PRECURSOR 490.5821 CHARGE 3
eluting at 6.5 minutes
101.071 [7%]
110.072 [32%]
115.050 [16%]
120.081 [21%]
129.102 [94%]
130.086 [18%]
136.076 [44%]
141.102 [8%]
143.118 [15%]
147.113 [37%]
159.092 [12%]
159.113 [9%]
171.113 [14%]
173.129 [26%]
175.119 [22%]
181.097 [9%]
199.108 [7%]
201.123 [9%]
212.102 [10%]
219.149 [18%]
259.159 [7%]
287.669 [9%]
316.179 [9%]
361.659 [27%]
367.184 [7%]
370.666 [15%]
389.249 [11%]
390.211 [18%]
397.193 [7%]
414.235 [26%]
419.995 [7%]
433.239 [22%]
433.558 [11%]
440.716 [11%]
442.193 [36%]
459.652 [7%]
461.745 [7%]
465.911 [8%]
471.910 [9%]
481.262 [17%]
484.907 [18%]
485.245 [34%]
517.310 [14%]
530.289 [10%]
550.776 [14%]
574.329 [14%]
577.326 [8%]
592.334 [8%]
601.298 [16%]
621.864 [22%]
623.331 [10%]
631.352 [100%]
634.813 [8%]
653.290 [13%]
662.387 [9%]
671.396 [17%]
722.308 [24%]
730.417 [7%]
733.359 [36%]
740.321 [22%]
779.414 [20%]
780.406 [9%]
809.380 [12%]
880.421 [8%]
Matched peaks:
- y_1 +K, 147.11
- y_2 +K[GG], 389.25
- y_4 +GA, 517.31
- y_4^2, 259.16
- y_5 +G, 574.33
- y_5^2, 287.67
- y_6 +G, 631.35
- y_6^2, 316.18
- y_7 +V, 730.42
- b_2 +PT, 199.11
- b_4 +QD, 442.19
- b_6 +PN, 653.29
- b_7 +S, 740.32
- y_1-H2O, 129.10
- y_1-NH3, 130.09
- b_2-H2O, 181.10
- b_7-H2O, 722.31
- a_2, 171.11
- precursor-NH3^3, 484.91
- Imm-Q, 101.07
Peptide call: PTQDPNSVGGGAK[GG]K
Posterior probability: 0.99
Formula: C60H100N20O23; Calculated mass: 1468.7270 Da; Mass error: -1.7 ppm; Backbone bonds with an ion: 9 of 13; Taxon: Arabidopsis thaliana; Stretches of unproven order: P1-T2, Q3-D4, P5-N6, G11-A12

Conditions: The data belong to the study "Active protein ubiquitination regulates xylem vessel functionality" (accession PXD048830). Taxon: Arabidopsis thaliana. Experimental condition: material: seedling; treatment: dexamethasone (DEX); dose: 10 uM; time: 6 h; medium: Murashige and Skoog medium; extract: ubiquitin remnant (K-ε-GG) peptide immunoprecipitation. Proteolysis was carried out with trypsin. Instrument: Q Exactive Plus; fragmentation: HCD.